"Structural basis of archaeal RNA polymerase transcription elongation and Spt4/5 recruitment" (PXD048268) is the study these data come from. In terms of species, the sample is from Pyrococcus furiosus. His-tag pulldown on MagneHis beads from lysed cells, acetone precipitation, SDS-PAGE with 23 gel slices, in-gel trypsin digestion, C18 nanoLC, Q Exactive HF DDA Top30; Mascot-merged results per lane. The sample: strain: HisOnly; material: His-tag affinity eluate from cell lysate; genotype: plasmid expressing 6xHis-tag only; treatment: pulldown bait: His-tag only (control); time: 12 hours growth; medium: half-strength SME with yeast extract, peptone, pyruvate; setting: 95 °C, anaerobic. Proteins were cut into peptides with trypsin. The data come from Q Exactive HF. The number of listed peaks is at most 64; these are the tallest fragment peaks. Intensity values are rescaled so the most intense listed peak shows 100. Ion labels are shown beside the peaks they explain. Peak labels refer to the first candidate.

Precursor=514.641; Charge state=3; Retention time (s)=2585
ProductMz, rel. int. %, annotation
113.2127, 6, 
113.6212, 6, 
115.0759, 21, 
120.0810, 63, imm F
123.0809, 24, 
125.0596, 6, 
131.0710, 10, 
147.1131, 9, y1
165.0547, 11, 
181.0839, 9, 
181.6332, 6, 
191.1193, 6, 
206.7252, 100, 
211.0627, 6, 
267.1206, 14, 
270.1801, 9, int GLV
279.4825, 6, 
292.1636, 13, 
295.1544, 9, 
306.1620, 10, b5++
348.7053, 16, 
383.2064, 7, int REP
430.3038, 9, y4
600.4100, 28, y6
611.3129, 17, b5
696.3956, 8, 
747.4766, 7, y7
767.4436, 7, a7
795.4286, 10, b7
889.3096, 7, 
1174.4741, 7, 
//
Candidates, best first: {"VEREPIAFGLVALK": "fairly high"}
Modified residues: none; Calculated mass: 1540.8977 Da; Intensity explained: 38%; Organism: Pyrococcus furiosus; Observed mass: 1540.901 Da